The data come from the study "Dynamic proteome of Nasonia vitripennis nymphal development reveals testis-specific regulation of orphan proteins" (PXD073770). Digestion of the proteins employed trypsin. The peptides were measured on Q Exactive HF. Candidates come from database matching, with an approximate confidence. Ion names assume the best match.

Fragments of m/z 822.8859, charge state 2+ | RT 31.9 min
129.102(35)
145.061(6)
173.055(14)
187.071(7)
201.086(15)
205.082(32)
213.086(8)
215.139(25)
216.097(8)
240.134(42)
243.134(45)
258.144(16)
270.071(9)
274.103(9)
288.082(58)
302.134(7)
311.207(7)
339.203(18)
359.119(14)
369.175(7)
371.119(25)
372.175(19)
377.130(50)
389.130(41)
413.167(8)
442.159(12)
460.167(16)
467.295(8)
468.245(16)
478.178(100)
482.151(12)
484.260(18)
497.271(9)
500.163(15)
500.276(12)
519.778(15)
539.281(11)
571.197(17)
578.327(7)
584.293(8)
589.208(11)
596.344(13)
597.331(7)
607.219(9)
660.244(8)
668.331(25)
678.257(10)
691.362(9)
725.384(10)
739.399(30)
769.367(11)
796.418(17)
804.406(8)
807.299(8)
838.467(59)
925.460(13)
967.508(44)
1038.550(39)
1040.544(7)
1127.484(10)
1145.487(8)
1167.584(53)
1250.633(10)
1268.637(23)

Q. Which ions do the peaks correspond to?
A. 205.082 (y2 +DA), 377.130 (y4 +N[+0.9840]G), 478.178 (y5 +T), 607.219 (y6 +E), 678.257 (y7 +A), 807.299 (y8 +E), 1145.487 (y12), 243.134 (b2 +IE), 372.175 (b3 +E), 500.276 (b4 +K), 597.331 (b5 +P), 739.399 (b7 +AA), 838.467 (b8 +V), 967.508 (b9 +E), 484.260 (b9++), 1038.550 (b10 +A), 519.778 (b10++), 1167.584 (b11 +E), 584.293 (b11++), 1268.637 (b12 +T), 187.071 (y2-H2O), 359.119 (y4-H2O), 460.167 (y5-H2O), 589.208 (y6-H2O), 660.244 (y7-H2O), 1127.484 (y12-H2O), 1250.633 (b12-H2O), 215.139 (a2), 145.061 (int(N[+0.9840]G-CO)), 173.055 (int(N[+0.9840]G)), 201.086 (int(EA)), 240.134 (int(PAA)), 258.144 (int(EK)), 274.103 (int(TN[+0.9840]G)), 288.082 (int(N[+0.9840]GD)), 302.134 (int(AET)), 339.203 (int(PAAV)), 389.130 (int(TN[+0.9840]GD)), 468.245 (int(PAAVE)), 539.281 (int(PAAVEA))

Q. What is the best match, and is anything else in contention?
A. IEEKPAAVEAETN[+0.9840]GDA
Confidence: 98%

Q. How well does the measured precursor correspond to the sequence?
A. The calculated m/z equals 822.8836; accordingly, the error equals +2.8 ppm.

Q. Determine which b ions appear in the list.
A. b2, b3, b4, b5, b7, b8, b9, b10, b11 and b12.

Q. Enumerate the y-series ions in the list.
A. y2, y4, y5, y6, y7, y8 and y12.